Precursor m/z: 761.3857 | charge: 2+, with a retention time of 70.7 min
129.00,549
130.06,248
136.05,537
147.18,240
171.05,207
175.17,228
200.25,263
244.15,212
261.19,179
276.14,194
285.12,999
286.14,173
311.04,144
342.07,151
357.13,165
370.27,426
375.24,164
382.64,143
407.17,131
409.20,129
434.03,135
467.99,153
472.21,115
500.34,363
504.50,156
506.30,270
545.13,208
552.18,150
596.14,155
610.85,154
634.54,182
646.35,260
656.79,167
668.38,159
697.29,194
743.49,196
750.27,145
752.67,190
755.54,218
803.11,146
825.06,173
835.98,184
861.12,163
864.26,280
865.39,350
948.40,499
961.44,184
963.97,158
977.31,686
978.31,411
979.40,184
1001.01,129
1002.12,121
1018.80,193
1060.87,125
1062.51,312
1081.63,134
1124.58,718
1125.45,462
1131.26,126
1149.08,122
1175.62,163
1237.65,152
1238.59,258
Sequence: LGNLFLNDEMEVK
Confidence: secure, 99%
Calculated monoisotopic mass: 1520.7545 Da | Intensity explained: 41% | Stretches of unproven order: L1-G2, D8-E9, E11-V12
Annotated peaks:
129.00  y(1)-H2O
147.18  y(1)
171.05  b(2)
285.12  b(3)
357.13  y(3)-H2O
370.27  a(4)
375.24  y(3)
506.30  y(4)
545.13  b(5)
750.27  y(6)
752.67  precursor-H2O(2+)
864.26  y(7)
977.31  y(8)
978.31  y(8) isotope
1124.58  y(9)
1125.45  y(9) isotope
1237.65  y(10)

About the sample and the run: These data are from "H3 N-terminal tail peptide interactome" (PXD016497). This sample is of Xenopus laevis origin. The sample: material: egg extract; extract: biotinylated H3.3 N-terminal tail peptide pull-down, streptavidin beads. The digestion used trypsin. Acquired on Orbitrap Fusion with HCD. Fragment masses are of low resolution, good to about 0.5 m/z.